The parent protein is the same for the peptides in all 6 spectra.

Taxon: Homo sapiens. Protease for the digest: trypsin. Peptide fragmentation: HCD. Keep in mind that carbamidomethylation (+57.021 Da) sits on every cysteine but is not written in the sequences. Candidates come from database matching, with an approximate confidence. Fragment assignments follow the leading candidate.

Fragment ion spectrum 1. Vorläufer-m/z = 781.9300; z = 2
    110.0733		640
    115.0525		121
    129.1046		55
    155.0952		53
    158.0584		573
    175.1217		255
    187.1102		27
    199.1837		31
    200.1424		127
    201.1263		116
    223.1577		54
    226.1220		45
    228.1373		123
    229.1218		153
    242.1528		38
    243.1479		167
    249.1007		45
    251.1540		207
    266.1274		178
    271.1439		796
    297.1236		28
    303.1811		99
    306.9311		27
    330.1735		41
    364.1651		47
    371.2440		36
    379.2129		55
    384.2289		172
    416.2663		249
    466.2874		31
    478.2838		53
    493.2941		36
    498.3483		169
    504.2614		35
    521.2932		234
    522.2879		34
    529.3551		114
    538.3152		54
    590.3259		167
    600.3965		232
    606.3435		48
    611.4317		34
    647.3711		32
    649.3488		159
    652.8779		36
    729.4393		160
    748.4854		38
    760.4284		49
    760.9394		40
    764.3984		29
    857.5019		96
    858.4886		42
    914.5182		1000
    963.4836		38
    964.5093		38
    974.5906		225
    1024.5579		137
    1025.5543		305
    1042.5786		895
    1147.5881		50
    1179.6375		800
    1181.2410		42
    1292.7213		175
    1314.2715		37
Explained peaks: y1 = 175.1217 | y2 = 303.1811 | y3 = 416.2663 | y4 = 529.3551 | y5 = 600.3965 | y6 = 729.4393 | y7 = 857.5019 | y8 = 914.5182 | y9 = 1042.5786 | y10 = 1179.6375 | y10(2+) = 590.3259 | y11 = 1292.7213 | b1 = 158.0584 | b2 = 271.1439 | b3 = 384.2289 | b4 = 521.2932 | b5 = 649.3488 | b8 = 963.4836 | b10 = 1147.5881 | y9-18 = 1024.5579 | y9-17 = 1025.5543 | b4-17 = 504.2614 | a2 = 243.1479 | a4 = 493.2941 | LH-28 internal = 223.1577 | LQ internal = 242.1528 | LH internal = 251.1540 | HQ internal = 266.1274 | LHQ internal = 379.2129 | Imm-H = 110.0733
Proposed peptide: (+43.01)-NILHQGQEAILQR
Reliability: 99%
Not ruled out: none close

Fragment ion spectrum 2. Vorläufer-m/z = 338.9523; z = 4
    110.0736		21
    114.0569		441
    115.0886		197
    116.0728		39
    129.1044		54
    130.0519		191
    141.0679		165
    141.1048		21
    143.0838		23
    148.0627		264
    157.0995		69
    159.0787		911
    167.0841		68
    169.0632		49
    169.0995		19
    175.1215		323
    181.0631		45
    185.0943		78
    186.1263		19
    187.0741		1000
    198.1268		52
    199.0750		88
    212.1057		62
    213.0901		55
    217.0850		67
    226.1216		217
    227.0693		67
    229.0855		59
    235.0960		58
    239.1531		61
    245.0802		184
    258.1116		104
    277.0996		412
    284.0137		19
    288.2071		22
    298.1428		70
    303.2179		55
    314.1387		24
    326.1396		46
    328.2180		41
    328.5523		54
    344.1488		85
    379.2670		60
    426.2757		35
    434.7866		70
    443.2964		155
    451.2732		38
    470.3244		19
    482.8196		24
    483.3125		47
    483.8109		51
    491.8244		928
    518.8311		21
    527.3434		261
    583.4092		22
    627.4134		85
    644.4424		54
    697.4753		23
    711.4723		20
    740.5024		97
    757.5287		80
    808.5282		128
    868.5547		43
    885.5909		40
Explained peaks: y1 = 175.1215 | y2 = 303.2179 | y5 = 644.4424 | y6 = 757.5287 | y6(2+) = 379.2670 | y7 = 885.5909 | y7(2+) = 443.2964 | y8(2+) = 491.8244 | y8(3+) = 328.2180 | y9(2+) = 527.3434 | b1 = 114.0569 | b2 = 229.0855 | y5-17 = 627.4134 | y6-17 = 740.5024 | y7-17 = 868.5547 | y7-17(2+) = 434.7866 | y8-17(2+) = 483.3125 | y9-17(2+) = 518.8311 | DAA internal = 258.1116 | GKRK internal = 470.3244 | y8-17(2+) M+1 = 483.8109
Proposed peptide: (+42.01)-ADAAPQLGKRKR
Reliability: 99%
Not ruled out: none close

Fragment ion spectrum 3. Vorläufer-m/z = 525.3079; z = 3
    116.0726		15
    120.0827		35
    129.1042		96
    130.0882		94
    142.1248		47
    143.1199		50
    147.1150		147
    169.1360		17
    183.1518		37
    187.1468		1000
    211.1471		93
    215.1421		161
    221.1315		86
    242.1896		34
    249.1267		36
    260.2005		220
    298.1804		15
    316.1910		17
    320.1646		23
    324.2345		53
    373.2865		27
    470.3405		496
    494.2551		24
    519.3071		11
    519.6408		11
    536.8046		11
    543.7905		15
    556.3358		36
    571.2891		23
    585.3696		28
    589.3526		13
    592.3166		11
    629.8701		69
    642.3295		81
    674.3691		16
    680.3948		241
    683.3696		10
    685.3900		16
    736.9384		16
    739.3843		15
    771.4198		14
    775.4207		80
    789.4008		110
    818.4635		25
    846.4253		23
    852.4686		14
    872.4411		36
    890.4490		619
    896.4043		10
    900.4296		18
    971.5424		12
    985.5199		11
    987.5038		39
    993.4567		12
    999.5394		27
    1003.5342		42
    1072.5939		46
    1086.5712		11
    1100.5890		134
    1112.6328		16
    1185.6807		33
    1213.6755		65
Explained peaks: y1 = 147.1150 | y2 = 260.2005 | y3 = 373.2865 | y3(2+) = 187.1468 | y4 = 470.3405 | y5 = 585.3696 | y10(2+) = 556.3358 | y11(2+) = 629.8701 | y12(2+) = 680.3948 | y13(2+) = 736.9384 | b2 = 215.1421 | b3 = 316.1910 | y1-18 = 129.1042 | y1-17 = 130.0882 | y2-18 = 242.1896 | y6-17 = 683.3696 | b3-18 = 298.1804 | b9-18 = 971.5424 | b10-18 = 1086.5712 | b10-18(2+) = 543.7905 | b11-18(2+) = 592.3166 | p-18(3+) = 519.3071 | PL-28 internal = 183.1518 | PL internal = 211.1471 | TF-28 internal = 221.1315 | TF internal = 249.1267 | TFA internal = 320.1646 | PLL internal = 324.2345 | Imm-F = 120.0827 | p-18(3+) M+1 = 519.6408
Proposed peptide: TLTFALRADDPLLK
Reliability: 99%
Not ruled out: none close

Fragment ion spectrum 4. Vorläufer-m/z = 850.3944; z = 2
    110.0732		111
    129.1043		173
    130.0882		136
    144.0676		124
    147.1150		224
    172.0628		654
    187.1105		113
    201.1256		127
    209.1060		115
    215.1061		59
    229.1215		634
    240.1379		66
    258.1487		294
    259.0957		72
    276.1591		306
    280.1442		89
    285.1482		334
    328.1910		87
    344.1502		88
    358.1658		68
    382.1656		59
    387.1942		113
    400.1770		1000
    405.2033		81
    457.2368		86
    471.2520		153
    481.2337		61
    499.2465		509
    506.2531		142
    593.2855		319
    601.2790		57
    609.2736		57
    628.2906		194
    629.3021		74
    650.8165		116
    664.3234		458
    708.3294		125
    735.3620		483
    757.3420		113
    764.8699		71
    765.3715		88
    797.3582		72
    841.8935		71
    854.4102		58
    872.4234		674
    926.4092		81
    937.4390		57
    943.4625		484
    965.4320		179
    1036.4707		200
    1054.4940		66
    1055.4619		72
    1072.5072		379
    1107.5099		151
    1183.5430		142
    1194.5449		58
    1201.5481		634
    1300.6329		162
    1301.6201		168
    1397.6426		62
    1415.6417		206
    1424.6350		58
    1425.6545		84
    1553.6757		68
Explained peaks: y1 = 147.1150 | y2 = 276.1591 | y3 = 405.2033 | y4 = 506.2531 | y5 = 593.2855 | y6 = 664.3234 | y7 = 735.3620 | y8 = 872.4234 | y9 = 943.4625 | y10 = 1072.5072 | y11 = 1201.5481 | y11(2+) = 601.2790 | y12(2+) = 650.8165 | y13 = 1415.6417 | y13(2+) = 708.3294 | y14(2+) = 764.8699 | b1 = 172.0628 | b2 = 285.1482 | b3 = 400.1770 | b4 = 499.2465 | b5 = 628.2906 | b6 = 757.3420 | b8 = 965.4320 | b9 = 1036.4707 | b10 = 1107.5099 | b11 = 1194.5449 | b13 = 1424.6350 | b14 = 1553.6757 | y1-18 = 129.1043 | y1-17 = 130.0882 | y2-18 = 258.1487 | y3-18 = 387.1942 | y8-18 = 854.4102 | y10-18 = 1054.4940 | y11-18 = 1183.5430 | y13-18 = 1397.6426 | b3-18 = 382.1656 | b4-18 = 481.2337 | a1 = 144.0676 | a4 = 471.2520 | a8 = 937.4390 | DV-28 internal = 187.1105 | LD-28 internal = 201.1256 | AH internal = 209.1060 | DV internal = 215.1061 | LD internal = 229.1215 | EE internal = 259.0957 | AHA internal = 280.1442 | LDV internal = 328.1910 | DVE internal = 344.1502 | VEE internal = 358.1658 | LDVE internal = 457.2368 | Imm-H = 110.0732 | y14(2+) M+1 = 765.3715
Proposed peptide: (+42.01)-ELDVEEAHAASTEEK
Reliability: 99%
Not ruled out: none close

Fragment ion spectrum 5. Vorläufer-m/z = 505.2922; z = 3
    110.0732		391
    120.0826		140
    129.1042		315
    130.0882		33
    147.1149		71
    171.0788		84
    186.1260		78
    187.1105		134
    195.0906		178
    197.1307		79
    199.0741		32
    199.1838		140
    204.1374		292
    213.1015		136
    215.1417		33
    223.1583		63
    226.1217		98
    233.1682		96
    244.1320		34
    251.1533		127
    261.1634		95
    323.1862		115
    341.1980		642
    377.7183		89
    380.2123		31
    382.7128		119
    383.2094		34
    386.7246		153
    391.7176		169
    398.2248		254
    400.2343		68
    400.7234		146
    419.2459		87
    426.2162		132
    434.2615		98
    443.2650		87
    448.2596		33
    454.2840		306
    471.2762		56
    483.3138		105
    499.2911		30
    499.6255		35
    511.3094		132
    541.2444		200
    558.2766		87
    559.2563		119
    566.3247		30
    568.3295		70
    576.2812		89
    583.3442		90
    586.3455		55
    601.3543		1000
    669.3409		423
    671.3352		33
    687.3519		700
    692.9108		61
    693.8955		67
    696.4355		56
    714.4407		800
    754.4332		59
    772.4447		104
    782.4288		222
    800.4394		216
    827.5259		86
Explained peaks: y1 = 147.1149 | y2 = 204.1374 | y3 = 341.1980 | y4 = 454.2840 | y5 = 601.3543 | y6 = 714.4407 | y7 = 827.5259 | y12(2+) = 692.9108 | b5 = 559.2563 | b6 = 687.3519 | b7 = 800.4394 | b7(2+) = 400.7234 | y1-18 = 129.1042 | y1-17 = 130.0882 | y2-18 = 186.1260 | y2-17 = 187.1105 | y3-18 = 323.1862 | b2-18 = 199.0741 | b4-18 = 426.2162 | b5-18 = 541.2444 | b6-18 = 669.3409 | b7-18 = 782.4288 | b7-18(2+) = 391.7176 | b8-18(2+) = 448.2596 | a7 = 772.4447 | p-18(3+) = 499.2911 | HG internal = 195.0906 | LH-28 internal = 223.1583 | IF-28 internal = 233.1682 | DK internal = 244.1320 | LH internal = 251.1533 | IF internal = 261.1634 | FLH internal = 398.2248 | RDK internal = 400.2343 | ARDK internal = 471.2762 | IFLH internal = 511.3094 | Imm-H = 110.0732 | Imm-F = 120.0826 | p-18(3+) M+1 = 499.6255
Proposed peptide: ESARDKIIFLHGK
Reliability: 99%
Not ruled out: none close

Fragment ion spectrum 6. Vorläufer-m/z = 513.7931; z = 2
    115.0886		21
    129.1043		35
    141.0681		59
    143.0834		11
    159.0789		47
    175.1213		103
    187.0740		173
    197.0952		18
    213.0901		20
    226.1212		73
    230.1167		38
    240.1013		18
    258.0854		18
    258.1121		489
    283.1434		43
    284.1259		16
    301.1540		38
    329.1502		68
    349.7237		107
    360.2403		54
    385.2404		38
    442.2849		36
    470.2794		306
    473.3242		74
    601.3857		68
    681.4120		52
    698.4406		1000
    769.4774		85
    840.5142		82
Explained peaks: y1 = 175.1213 | y3 = 360.2403 | y4 = 473.3242 | y5 = 601.3857 | y6 = 698.4406 | y6(2+) = 349.7237 | y7 = 769.4774 | y7(2+) = 385.2404 | y8 = 840.5142 | b2 = 187.0740 | b3 = 258.1121 | b4 = 329.1502 | y6-17 = 681.4120 | b3-18 = 240.1013 | a2 = 159.0789 | a3 = 230.1167 | a4 = 301.1540 | AA-28 internal = 115.0886 | AA internal = 143.0834 | PQ internal = 226.1212
Proposed peptide: ADAAPQLGKR
Reliability: 99%
Not ruled out: none close

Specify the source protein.
m7GpppX diphosphatase (DCPS, Q96C86).

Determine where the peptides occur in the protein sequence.
ADAAPQLGKR (2-11), ADAAPQLGKRKR (2-13), ELDVEEAHAASTEEK (14-28), ESARDKIIFLHGK (55-67), NILHQGQEAILQR (243-255), TLTFALRADDPLLK (316-329).

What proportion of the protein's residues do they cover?
20%, that is 67 of 337 residues.